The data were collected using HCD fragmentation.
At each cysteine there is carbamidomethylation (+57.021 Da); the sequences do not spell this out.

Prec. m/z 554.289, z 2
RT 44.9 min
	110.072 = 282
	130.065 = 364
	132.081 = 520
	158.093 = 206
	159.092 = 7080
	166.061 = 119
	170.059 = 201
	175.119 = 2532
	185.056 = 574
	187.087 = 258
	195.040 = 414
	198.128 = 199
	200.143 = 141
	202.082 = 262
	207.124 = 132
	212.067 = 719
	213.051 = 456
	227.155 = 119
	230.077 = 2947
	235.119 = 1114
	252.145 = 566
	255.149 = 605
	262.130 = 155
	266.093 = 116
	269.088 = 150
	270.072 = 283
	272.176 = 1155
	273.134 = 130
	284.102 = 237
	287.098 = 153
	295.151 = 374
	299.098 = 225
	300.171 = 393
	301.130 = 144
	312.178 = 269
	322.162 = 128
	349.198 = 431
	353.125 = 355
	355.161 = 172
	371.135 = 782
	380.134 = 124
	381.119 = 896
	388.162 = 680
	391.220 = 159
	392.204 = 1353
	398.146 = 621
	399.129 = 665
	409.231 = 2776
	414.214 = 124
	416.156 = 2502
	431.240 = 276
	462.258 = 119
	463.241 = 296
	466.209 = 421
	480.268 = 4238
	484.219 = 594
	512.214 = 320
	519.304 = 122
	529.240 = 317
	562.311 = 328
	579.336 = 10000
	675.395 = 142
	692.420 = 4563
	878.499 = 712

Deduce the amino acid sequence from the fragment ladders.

The neutral mass calculated from the precursor m/z 554.289 and charge 2+ is 1106.563 Da.

y ions read from the C-terminal end; the starting point is water plus a proton (19.018):
y1 175.119: +156.101 = R
y2 312.178: +137.059 = H
y3 409.231: +97.053 = P
y4 480.268: +71.037 = A
y5 579.336: +99.068 = V
y6 692.420: +113.084 = L/I
y7 878.499: +186.079 = W
From the final y ion to the full peptide (MH+): 229.07 = tentatively D + N, order unknown

Stepping through the b ions from the N-terminus, beginning from a proton (1.007):
b2 230.077: +229.070 = tentatively D + N, order unknown
b3 416.156: +186.079 = W
b4 529.240: +113.084 = L/I

Putting the steps together: (229.070 Da)WLVAPHR. This is not a full sequence. Any L could be I.

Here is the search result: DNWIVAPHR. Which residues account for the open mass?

229.070: DN, 229.070 by calculation
Whole peptide: calculated 1106.562 Da, measured 1106.563.

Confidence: confident
Peak annotations:
mz,ion
110.072,H immonium
158.093,y1-17
159.092,W immonium
175.119,y1
202.082,a2
207.124,int. PH-28
212.067,b2-18
213.051,b2-17
230.077,b2
235.119,int. PH
272.176,int. WI-28
273.134,int. NW-28
295.151,y2-17
300.171,int. WI
301.130,int. NW
312.178,y2
388.162,a3
391.220,y3-18
392.204,y3-17
398.146,b3-18
399.129,b3-17
409.231,y3
414.214,int. NWI
416.156,b3
431.240,y7-17^2
462.258,y4-18
463.241,y4-17
480.268,y4
512.214,b4-17
529.240,b4
562.311,y5-17
579.336,y5
675.395,y6-17
692.420,y6
878.499,y7